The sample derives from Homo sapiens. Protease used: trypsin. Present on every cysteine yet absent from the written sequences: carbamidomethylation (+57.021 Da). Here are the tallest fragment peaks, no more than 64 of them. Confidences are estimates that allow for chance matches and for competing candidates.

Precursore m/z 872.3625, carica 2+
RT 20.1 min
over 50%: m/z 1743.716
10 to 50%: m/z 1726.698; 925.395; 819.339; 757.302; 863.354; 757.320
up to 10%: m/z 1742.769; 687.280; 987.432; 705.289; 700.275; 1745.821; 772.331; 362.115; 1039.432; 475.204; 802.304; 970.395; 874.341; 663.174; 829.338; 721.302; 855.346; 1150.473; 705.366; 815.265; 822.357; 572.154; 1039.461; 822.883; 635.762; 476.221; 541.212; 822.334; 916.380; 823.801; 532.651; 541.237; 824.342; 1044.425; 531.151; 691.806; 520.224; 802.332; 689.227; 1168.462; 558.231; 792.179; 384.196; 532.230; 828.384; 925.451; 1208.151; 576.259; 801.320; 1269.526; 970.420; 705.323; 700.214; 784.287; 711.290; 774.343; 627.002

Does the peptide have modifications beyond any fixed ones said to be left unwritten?
Yes. Modification list: phosphorylation on Y12.

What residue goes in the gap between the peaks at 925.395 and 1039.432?
The gap amounts to 114.037; the matching residue is asparagine (N) at residue mass 114.043.

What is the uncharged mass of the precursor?
Computed: 1742.710 Da. Method: (m/z − 1.00728) × 2.

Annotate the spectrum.
700.275 -> y5 | 757.302 -> y6 | 925.395 -> y8 | 1039.432 -> y9 | 520.224 -> y9^2+ | 1168.462 -> y10 | 1269.526 -> y11 | 691.806 -> y12^2+ | 362.115 -> b3 | 475.204 -> b4 | 705.289 -> b6 | 819.339 -> b7 | 916.380 -> b8 | 987.432 -> b9 | 1044.425 -> b10 | 1150.473 -> y10-H2O | 558.231 -> b5-H2O | 687.280 -> b6-H2O | 801.320 -> b7-H2O | 802.304 -> b7-NH3 | 970.395 -> b9-NH3 | 863.354 -> p-H2O^2+ | 1743.716 -> p

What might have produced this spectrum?
SNCITENPAGPY(+79.97)GQR (prob. 0.99)

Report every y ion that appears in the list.
y5, y6, y8, y9, y10, y11 and y12.